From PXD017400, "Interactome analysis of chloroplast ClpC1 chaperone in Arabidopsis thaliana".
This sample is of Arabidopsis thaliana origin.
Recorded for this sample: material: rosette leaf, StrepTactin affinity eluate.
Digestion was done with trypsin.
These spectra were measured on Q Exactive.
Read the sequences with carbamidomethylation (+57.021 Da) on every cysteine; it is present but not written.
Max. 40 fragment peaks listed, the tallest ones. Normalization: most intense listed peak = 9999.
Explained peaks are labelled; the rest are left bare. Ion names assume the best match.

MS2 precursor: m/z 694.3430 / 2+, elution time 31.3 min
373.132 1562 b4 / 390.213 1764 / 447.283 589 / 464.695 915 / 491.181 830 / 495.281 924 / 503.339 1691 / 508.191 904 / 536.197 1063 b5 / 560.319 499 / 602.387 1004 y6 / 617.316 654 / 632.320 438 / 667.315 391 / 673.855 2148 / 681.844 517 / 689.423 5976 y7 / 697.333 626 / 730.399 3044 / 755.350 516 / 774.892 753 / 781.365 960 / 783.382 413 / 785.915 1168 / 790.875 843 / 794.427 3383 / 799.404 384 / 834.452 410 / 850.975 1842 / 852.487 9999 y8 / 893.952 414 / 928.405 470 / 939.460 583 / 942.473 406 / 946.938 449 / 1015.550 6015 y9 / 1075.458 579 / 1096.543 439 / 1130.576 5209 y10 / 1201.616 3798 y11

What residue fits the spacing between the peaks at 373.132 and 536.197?
That is a gap of 163.065, so it matches tyrosine (Y) (residue mass 163.063).

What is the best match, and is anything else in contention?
{"ADADYYSVLGVSK": "very strong, 99%"}

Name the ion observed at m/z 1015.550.
m/z 1015.550 is identified as y9, representing the last 9 residues (YYSVLGVSK), charge 1+.

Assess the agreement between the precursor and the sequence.
Since the calculated m/z is 694.3406, the error works out to +3.4 ppm.

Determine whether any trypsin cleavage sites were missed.
No.

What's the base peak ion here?
Peak at m/z 852.487, assigned y8: the last 8 residues (YSVLGVSK), charge 1+.